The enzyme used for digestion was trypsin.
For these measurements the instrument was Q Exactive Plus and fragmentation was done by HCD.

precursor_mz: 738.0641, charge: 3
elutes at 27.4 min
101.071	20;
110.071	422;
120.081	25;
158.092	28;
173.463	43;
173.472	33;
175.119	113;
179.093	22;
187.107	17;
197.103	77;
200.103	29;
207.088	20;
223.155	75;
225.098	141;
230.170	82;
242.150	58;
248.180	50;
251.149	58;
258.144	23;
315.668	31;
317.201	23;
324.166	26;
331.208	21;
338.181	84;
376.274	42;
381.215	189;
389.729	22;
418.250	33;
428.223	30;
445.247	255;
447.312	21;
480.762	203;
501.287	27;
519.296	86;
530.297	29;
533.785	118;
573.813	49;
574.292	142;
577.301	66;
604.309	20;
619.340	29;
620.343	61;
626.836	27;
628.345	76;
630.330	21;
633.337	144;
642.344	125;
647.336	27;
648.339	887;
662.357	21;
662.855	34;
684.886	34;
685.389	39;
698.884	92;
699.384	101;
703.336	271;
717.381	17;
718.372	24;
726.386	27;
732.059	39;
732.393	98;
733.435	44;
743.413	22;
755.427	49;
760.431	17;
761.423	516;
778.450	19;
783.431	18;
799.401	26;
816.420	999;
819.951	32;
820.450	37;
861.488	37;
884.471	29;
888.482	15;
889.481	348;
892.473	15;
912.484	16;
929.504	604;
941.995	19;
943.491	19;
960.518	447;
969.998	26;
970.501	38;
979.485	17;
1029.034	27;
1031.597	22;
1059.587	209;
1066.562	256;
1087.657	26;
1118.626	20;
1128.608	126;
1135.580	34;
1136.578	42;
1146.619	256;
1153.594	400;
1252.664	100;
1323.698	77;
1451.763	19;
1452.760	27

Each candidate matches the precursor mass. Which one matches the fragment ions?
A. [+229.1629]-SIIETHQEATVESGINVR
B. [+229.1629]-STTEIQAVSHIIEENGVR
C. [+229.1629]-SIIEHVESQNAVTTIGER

B

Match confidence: confident, 99%
Identified fragments:
175.119	y(1) +R
331.208	y(3) +GV
445.247	y(4) +N
574.292	y(5) +E
703.336	y(6) +E
816.420	y(7) +I
929.504	y(8) +I
1066.562	y(9) +H
533.785	y(9)++
1153.594	y(10) +S
577.301	y(10)++
1252.664	y(11) +V
626.836	y(11)++
1323.698	y(12) +A
662.357	y(12)++
1451.763	y(13) +Q
726.386	y(13)++
317.201	b(1) +[+229.1629]-S
418.250	b(2) +T
519.296	b(3) +T
648.339	b(4) +E
761.423	b(5) +I
889.481	b(6) +Q
960.518	b(7) +A
1059.587	b(8) +V
1146.619	b(9) +S
642.344	b(10)++ +H
698.884	b(11)++ +I
755.427	b(12)++ +I
819.951	b(13)++ +E
884.471	b(14)++ +E
969.998	b(16)++ +NG
158.092	y(1)-NH3
428.223	y(4)-NH3
799.401	y(7)-NH3
912.484	y(8)-NH3
1135.580	y(10)-H2O
1136.578	y(10)-NH3
717.381	y(13)-H2O++
501.287	b(3)-H2O
630.330	b(4)-H2O
743.413	b(5)-H2O
943.491	b(7)-NH3
1128.608	b(9)-H2O
633.337	b(10)-H2O++
620.343	a(4)
861.488	a(6)
1031.597	a(8)
1118.626	a(9)
732.059	precursor-H2O+++
732.393	precursor-NH3+++
187.107	internal VS
197.103	internal SH-CO
200.103	internal QA
207.088	internal SH-H2O
223.155	internal HI-CO
225.098	internal SH
242.150	internal IQ
251.149	internal HI
258.144	internal AVS
324.166	internal VSH
338.181	internal SHI
101.071	Imm-Q
110.071	Imm-H
230.170	whole tag
699.384	b(11)++ isotope
820.450	b(13)++ isotope
970.501	b(16)++ isotope
1452.760	y(13) isotope